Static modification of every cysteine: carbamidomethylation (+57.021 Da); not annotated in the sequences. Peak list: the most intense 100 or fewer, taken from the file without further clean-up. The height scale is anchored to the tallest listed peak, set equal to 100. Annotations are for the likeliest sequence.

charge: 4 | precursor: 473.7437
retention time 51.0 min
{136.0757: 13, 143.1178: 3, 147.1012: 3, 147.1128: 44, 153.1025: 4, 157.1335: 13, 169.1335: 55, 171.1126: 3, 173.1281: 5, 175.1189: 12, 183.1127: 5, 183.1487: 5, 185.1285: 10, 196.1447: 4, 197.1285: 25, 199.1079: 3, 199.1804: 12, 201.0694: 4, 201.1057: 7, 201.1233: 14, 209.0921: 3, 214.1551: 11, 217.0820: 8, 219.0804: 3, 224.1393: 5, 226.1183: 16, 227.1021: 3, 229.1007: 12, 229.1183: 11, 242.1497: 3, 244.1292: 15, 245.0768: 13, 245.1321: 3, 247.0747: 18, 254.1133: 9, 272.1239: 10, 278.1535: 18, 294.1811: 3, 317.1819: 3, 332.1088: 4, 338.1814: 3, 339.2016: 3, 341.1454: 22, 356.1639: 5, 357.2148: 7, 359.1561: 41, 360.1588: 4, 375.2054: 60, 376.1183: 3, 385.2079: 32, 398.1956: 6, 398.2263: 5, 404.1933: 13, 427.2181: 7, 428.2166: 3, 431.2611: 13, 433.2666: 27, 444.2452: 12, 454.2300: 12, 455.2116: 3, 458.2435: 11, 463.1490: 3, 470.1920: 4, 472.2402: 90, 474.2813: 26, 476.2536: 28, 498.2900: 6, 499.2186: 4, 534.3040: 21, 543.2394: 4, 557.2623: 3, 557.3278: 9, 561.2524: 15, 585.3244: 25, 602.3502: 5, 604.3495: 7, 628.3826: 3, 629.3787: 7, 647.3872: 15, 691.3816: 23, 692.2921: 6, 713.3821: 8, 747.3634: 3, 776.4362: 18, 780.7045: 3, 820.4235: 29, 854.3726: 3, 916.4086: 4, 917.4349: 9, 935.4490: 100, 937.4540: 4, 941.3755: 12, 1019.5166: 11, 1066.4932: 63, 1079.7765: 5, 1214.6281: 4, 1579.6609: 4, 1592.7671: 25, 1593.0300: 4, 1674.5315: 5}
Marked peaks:
147.1128 → y1
278.1535 → y2
375.2054 → y3
476.2536 → y4
604.3495 → y5
691.3816 → y6
820.4235 → y7
935.4490 → y8
1066.4932 → y9
244.1292 → b2
359.1561 → b3
585.3244 → b5
713.3821 → b6
458.2435 → y4-H2O
917.4349 → y8-H2O
226.1183 → b2-H2O
227.1021 → b2-NH3
341.1454 → b3-H2O
454.2300 → b4-H2O
455.2116 → b4-NH3
557.3278 → a5
171.1126 → TP-CO internal
199.1079 → TP internal
201.1057 → PM-CO internal
201.1233 → DL-CO internal
214.1551 → LQ-CO internal
217.0820 → ES internal
219.0804 → MD-CO internal
229.1007 → PM internal
229.1183 → DL internal
242.1497 → LQ internal
245.0768 → DE internal
245.1321 → LM internal
247.0747 → MD internal
317.1819 → SKT internal
332.1088 → DES internal
357.2148 → KDL internal
360.1588 → LMD internal
376.1183 → MDE internal
463.1490 → MDES internal
Likeliest peptide: DKDLLQLMDESKTPMK [confident]
Modified residues: none
Elemental formula: C80H138N20O28S2
Error: +1.4 ppm
Bonds covered: 13 of 15
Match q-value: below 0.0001
Protein match: Putative syntenin (G4VM57)

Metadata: Species: Schistosoma mansoni. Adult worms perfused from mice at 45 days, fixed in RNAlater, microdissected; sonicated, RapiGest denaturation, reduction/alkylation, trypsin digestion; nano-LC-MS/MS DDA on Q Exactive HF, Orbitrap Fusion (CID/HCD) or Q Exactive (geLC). For digestion, trypsin was used.